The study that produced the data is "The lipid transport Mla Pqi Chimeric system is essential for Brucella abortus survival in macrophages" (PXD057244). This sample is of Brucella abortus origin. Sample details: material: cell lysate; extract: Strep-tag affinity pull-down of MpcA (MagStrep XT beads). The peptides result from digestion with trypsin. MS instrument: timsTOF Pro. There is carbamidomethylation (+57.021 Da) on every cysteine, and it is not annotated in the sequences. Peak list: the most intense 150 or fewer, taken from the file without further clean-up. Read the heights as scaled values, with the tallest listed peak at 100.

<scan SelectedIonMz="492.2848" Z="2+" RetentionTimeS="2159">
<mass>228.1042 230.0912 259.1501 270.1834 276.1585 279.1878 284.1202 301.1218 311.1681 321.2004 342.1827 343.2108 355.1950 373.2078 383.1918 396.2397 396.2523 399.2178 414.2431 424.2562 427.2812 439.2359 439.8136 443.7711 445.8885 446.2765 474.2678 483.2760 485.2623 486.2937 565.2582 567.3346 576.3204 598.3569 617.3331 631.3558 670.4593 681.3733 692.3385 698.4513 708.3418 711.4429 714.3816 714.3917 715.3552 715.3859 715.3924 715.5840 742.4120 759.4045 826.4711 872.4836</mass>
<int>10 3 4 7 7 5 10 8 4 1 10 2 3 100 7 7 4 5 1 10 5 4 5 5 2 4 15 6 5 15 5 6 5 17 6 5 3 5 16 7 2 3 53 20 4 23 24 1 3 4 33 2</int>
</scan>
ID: GVIPMIPEK 0.99
Modifications: none; Chemical formula: C45H78N10O12S; Theoretical neutral mass: 982.5521 Da; Share of listed intensity explained: 45%; Bond coverage: 6 of 8; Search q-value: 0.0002; Protein match: Histidine ammonia-lyase (hutH, Q579E8); Location: 129-137; Neutral mass: 982.555 Da; Residues the ladder does not order: G1-V2, E8-K9
Matched peaks:
ion	m/z
b3	270.1834
y2	276.1585
int IPM	342.1827
y3-H2O	355.1950
y3	373.2078
y7²⁺	414.2431
int PMIP	439.2359
parent-H2O²⁺	483.2760
y4	486.2937
y5	617.3331
y6	714.3816
y6 iso1	715.3859